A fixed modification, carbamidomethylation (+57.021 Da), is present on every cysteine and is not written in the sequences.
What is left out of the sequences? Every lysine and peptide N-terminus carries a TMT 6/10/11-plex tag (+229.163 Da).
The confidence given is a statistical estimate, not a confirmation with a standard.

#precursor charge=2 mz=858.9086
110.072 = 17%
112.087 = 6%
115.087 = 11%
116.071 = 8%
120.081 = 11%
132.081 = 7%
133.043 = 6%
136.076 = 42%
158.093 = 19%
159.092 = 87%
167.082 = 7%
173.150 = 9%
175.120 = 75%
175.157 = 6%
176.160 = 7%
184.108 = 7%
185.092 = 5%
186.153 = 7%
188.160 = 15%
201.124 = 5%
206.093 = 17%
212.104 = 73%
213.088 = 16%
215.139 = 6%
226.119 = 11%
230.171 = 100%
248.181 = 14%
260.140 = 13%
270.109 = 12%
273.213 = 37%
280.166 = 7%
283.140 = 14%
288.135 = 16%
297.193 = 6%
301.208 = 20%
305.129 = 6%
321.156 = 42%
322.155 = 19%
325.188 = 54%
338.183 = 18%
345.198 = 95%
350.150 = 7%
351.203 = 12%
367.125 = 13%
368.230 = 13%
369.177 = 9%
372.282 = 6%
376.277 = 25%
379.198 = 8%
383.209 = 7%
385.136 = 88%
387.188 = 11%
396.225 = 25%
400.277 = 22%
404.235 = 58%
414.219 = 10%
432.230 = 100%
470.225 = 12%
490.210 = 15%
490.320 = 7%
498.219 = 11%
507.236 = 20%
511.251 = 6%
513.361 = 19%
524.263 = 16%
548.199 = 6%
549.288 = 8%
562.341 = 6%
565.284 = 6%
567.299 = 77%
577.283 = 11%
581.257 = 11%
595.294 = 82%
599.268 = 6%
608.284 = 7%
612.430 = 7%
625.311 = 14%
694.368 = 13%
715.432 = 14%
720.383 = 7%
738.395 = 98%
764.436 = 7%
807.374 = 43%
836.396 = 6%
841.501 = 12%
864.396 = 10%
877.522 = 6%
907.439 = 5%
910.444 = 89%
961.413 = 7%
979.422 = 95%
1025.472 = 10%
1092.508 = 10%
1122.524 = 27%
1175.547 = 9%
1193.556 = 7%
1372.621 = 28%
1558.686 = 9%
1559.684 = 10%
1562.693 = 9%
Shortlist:
1. DSYPDGN(+0.98)ITWYR | 99%
PTMs: deamidation on N7
Molecular formula: C75[13C]4H110N17[15N]O25
Precursor mass error: +1.9 ppm
Explained intensity: 68%
Protein: CD166 antigen (Alcam, Q61490)
Residues: 161-172
Species: Mus musculus
Measured neutral mass: 1715.803 Da
Peak labels:
112.087	imm. R-NH3
136.076	imm. Y
158.093	y1-NH3
159.092	imm. W
175.120	y1
185.092	internal PD-CO
213.088	internal PD
215.139	internal IT
230.171	tag ion
260.140	internal TW-CO
270.109	internal PDG
288.135	internal TW
321.156	y2-NH3
322.155	internal WY-CO
338.183	y2
345.198	b1
350.150	internal WY
385.136	internal PDGN(+0.98)
387.188	internal GN(+0.98)IT
404.235	a2
414.219	b2-H2O
432.230	b2
498.219	internal PDGN(+0.98)I
507.236	y3-NH3
524.263	y3
567.299	a3
577.283	b3-H2O
595.294	b3
599.268	internal PDGN(+0.98)IT
608.284	y4-NH3
625.311	y4
720.383	y5-H2O
738.395	y5
807.374	b5
836.396	y6-NH3
864.396	b6
910.444	y7
961.413	b7-H2O
979.422	b7
1025.472	y8
1092.508	b8
1122.524	y9
1175.547	b9-H2O
1193.556	b9
1372.621	y11

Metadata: Biological source: Mus musculus. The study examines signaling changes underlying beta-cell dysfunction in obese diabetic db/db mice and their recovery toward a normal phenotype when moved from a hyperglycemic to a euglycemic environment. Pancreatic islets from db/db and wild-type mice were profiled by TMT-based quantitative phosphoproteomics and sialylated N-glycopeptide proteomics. Islet proteins digested, TMT labeled, sequential TiO2 enrichment of phosphopeptides and formerly sialylated N-linked glycopeptides; LC-MS/MS on Orbitrap Fusion Lumos and Q Exactive HF. Sample conditions: strain: C57BL/6J; material: pancreatic islets.